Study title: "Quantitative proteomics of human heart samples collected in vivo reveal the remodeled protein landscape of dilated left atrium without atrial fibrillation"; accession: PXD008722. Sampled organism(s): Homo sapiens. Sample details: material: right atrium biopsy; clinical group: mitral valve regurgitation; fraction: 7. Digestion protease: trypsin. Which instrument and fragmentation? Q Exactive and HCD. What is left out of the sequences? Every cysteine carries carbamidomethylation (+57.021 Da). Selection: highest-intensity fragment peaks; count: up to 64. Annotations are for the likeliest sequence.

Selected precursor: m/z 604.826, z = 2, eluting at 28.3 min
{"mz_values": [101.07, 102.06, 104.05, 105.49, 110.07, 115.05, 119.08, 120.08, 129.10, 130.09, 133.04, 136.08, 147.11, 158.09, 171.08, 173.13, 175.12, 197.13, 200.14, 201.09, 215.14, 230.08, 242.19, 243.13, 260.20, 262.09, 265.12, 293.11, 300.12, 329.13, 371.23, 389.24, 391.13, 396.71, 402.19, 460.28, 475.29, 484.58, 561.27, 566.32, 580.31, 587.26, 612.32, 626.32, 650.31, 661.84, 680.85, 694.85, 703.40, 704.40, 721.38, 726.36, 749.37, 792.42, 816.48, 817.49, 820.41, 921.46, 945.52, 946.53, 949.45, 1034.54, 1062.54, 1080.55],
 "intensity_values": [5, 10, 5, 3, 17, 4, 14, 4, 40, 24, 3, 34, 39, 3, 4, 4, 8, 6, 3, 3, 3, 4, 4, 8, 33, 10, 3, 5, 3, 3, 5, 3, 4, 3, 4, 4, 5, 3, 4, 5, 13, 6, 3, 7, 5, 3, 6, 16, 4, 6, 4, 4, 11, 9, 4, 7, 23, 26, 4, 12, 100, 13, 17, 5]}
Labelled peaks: 102.06 Imm-E, 104.05 Imm-M, 120.08 Imm-F, 129.10 y1-H2O+, 130.09 y1-NH3+, 147.11 y1+, 201.09 internal AE, 215.14 internal EL-CO, 242.19 y2-H2O+, 243.13 internal EL, 260.20 y2+, 371.23 y3-H2O+, 389.24 y3+, 402.19 b3+, 460.28 y4+, 650.31 b5+, 721.38 a6+, 749.37 b6+, 792.42 a7+, 820.41 b7+, 921.46 a8+, 946.53 y8-NH3+, 949.45 b8+, 1034.54 a9+, 1062.54 b9+
Sequence: MNRFTVAELK
ID confidence: near certain
Theoretical neutral mass: 1207.6383 Da
Cleavages seen: 6 of 9
Protein: Splicing factor 3B subunit 2 (SF3B2, Q13435)
Position in protein: 457-466
Protein's organism: Homo sapiens
Precursor neutral mass: 1207.637 Da
Stretches of unproven order: M1-R3, F4-T5